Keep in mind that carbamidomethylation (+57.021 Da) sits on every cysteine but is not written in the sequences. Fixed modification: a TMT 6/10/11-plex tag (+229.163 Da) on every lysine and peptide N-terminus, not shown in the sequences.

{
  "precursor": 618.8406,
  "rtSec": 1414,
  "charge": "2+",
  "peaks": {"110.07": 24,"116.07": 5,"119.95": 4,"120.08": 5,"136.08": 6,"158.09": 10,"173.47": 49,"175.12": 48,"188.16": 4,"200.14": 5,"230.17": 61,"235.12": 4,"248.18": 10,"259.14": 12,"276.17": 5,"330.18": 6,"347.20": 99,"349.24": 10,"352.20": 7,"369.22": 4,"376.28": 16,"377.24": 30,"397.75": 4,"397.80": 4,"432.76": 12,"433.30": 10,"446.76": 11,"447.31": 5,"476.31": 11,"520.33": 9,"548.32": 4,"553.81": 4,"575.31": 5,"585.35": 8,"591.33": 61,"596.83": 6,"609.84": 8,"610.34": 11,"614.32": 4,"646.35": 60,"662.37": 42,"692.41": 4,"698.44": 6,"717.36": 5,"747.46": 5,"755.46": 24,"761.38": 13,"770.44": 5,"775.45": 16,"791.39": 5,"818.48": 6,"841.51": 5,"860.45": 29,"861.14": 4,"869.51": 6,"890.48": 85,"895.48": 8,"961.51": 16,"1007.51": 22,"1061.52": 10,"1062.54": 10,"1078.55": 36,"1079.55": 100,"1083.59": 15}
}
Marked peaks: 175.12 [y1 +R]; 276.17 [y2 +T]; 347.20 [y3 +A]; 575.31 [y5 +LN[+0.9840]]; 646.35 [y6 +A]; 761.38 [y7 +D]; 860.45 [y8 +V]; 377.24 [b1 +F]; 476.31 [b2 +V]; 591.33 [b3 +D]; 662.37 [b4 +A]; 775.45 [b5 +L]; 890.48 [b6 +N[+0.9840]]; 961.51 [b7 +A]; 158.09 [y1-NH3]; 259.14 [y2-NH3]; 330.18 [y3-NH3]; 349.24 [a1]; 747.46 [a5]; 609.84 [precursor-H2O(2+)]; 120.08 [imm. F]; 230.17 [tag ion]; 610.34 [precursor-H2O(2+) iso1]
Interpretation: FVDALN[+0.9840]ATR, probability 99%
PTMs: deamidation on N6 | Calculated monoisotopic mass: 1235.6713 Da | Share of listed intensity explained: 57% | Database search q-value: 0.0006 | Organism: Chaetomium thermophilum | Observed mass: 1235.667 Da

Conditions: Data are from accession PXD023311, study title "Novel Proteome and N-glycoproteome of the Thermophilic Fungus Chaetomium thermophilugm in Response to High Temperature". Sampled organism(s): Thermochaetoides thermophila. Sample conditions: strain: CGMCC 3.17990; material: mycelium; medium: CCM medium; time: 3 days growth; temperature: 30, 50 and 55 °C mixed in one TMT set; fraction: 17. The digest was prepared with trypsin. How were the spectra acquired? On Q Exactive Plus, using HCD.